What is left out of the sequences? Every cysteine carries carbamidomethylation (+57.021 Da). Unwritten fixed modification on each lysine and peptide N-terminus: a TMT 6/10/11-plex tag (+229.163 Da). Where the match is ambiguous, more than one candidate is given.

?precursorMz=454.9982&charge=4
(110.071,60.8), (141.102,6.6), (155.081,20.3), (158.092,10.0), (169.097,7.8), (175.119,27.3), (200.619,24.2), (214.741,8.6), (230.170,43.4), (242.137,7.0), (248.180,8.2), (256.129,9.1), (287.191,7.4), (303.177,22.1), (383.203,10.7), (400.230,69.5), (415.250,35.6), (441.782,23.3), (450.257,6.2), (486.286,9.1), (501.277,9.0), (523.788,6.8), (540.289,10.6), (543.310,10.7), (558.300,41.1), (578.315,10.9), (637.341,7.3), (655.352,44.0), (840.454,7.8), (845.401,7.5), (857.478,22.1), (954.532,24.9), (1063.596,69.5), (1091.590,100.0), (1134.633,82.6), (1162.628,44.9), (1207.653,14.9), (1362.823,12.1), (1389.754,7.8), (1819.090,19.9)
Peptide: GQAGASRPHAPGTPAGR
Confidence: high
Competing matches: none
Modified residues: only the fixed ones
Theoretical neutral mass: 1815.9655 Da
Error: -1.0 ppm
Backbone bonds with an ion: 13 of 16
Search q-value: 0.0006
Neutral mass: 1815.964 Da
Residues whose order the peaks leave open: A5-R7, A15-G16
Fragment annotation: imm. H = 110.071, int(AP-28) = 141.102, int(PG) = 155.081, y1-17 = 158.092, int(AP) = 169.097, y1 = 175.119, y4^2 = 200.619, intact tag = 230.170, y5-18^2 = 242.137, int(PGT) = 256.129, b1 = 287.191, y3 = 303.177, y4-17 = 383.203, y4 = 400.230, b2 = 415.250, b3 = 486.286, y5 = 501.277, y6-18 = 540.289, b4 = 543.310, y6 = 558.300, y7-18 = 637.341, y7 = 655.352, b7-17 = 840.454, b7 = 857.478, b8 = 954.532, a9 = 1063.596, b9 = 1091.590, a10 = 1134.633, b10 = 1162.628

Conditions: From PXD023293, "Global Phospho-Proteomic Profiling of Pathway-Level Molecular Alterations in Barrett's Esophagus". Origin (species): Homo sapiens. Conditions of this sample: material: esophageal biopsy; multiplexed: Barrett's esophagus, paired adjacent normal and non-Barrett's control biopsies. The protein sample was treated with trypsin for digestion. MS instrument: Q Exactive HF-X. Peaks come from MaxQuant's processed lists, in which most multiply charged fragments are given as 1+.